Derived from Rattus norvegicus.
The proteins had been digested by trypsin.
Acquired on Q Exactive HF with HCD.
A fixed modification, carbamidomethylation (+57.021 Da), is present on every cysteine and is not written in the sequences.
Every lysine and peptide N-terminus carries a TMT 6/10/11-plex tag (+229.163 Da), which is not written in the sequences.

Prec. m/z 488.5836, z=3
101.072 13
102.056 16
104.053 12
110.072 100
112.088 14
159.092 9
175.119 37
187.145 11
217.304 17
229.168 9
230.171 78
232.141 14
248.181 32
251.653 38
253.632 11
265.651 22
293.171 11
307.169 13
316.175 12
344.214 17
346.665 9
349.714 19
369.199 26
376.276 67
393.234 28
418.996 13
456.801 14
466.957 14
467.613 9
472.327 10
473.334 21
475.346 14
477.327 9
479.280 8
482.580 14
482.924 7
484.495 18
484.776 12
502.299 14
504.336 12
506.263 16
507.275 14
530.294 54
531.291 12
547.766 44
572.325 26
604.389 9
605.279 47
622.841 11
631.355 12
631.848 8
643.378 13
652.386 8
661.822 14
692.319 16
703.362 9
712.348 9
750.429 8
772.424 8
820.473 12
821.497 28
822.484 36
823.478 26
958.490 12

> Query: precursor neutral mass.
1462.729 Da = 3 × (m/z − 1.00728).

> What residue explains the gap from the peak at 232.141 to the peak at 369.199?
Here the gap is 137.058, a match for histidine (H) with its residue mass of 137.059.

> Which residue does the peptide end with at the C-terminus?
Arginine, symbol R.

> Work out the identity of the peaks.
{"175.12": "y1 +R", "232.14": "y2 +G", "369.20": "y3 +H", "506.26": "y4 +H", "253.63": "y4 2+", "692.32": "y6 +GE", "346.67": "y6 2+", "344.21": "b1 +N", "530.29": "b2 +W", "643.38": "b3 +L", "772.42": "b4 +E", "958.49": "b6 +GE", "502.30": "a2", "482.58": "p-H2O 3+", "102.06": "imm E", "110.07": "imm H", "112.09": "imm R-NH3", "159.09": "imm W", "230.17": "intact tag"}

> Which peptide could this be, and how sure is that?
NWLEGEHHGR
Chance of being right: 0.99

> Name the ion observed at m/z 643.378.
At m/z 643.378: b3, corresponding to the first 3 residues (NWL), charge 1+.

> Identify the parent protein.
Vinexin (Sorbs3, A6HTJ5), residues 479 to 488.

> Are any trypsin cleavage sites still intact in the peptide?
Zero.